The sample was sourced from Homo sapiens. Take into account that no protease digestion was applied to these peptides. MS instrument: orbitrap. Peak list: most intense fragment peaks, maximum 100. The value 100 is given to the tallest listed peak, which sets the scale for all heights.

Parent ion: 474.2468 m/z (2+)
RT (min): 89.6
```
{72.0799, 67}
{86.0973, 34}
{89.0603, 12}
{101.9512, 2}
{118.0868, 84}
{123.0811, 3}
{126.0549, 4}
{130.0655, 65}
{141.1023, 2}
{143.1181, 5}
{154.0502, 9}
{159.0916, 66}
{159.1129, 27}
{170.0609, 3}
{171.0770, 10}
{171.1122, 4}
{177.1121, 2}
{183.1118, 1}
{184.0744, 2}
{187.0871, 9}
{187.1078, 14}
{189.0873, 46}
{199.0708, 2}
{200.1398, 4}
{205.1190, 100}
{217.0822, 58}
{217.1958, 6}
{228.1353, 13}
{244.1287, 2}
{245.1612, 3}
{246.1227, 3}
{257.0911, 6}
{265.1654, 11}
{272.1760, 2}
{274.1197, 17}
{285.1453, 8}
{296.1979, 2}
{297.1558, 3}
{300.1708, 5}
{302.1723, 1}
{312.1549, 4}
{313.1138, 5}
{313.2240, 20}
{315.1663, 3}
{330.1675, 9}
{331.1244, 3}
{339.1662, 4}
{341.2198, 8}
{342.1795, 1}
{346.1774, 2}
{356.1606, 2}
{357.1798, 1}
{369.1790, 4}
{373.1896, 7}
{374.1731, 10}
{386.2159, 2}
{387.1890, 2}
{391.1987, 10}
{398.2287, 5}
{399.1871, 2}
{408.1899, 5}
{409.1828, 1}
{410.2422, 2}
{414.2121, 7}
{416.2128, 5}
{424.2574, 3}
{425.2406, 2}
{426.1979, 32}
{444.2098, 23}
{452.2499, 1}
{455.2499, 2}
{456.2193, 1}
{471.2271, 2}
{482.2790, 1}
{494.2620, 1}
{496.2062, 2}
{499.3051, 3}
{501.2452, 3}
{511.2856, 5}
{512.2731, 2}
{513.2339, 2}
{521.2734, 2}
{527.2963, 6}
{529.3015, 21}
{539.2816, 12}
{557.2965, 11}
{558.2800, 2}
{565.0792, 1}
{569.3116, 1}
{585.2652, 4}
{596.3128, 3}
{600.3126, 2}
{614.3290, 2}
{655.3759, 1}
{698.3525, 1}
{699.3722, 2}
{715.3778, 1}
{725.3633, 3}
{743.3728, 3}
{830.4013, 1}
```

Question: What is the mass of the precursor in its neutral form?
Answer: In daltons, 946.479, from (m/z − 1.00728) × 2.

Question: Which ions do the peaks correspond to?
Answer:
72.0799  imm. V
86.0973  imm. L/I
118.0868  y1
143.1181  int(LG-CO)
159.0916  imm. W
171.1122  int(LG)
187.1078  y2-H2O
189.0873  a2
199.0708  b2-H2O
205.1190  y2
217.0822  b2
228.1353  int(LGG)
246.1227  int(WS-CO)
272.1760  int(IW-CO)
274.1197  int(WS)
300.1708  int(IW)
302.1723  a3
312.1549  b3-H2O
330.1675  b3
341.2198  int(LGGI)
357.1798  int(ELGG)
369.1790  b4-H2O
373.1896  y3-H2O
387.1890  b4
391.1987  y3
414.2121  int(GGIW)
416.2128  a5
426.1979  b5-H2O
444.2098  b5
529.3015  a6
539.2816  b6-H2O
557.2965  b6
600.3126  y6-H2O
715.3778  a7
725.3633  b7-H2O
743.3728  b7
830.4013  b8

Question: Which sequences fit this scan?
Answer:
1) SELGGIWSV: 99%

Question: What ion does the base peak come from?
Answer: What appears at m/z 205.1190 is y2, namely the last 2 residues (SV), charge 1+.

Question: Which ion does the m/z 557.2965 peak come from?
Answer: m/z 557.2965 is identified as b6, representing the first 6 residues (SELGGI), charge 1+.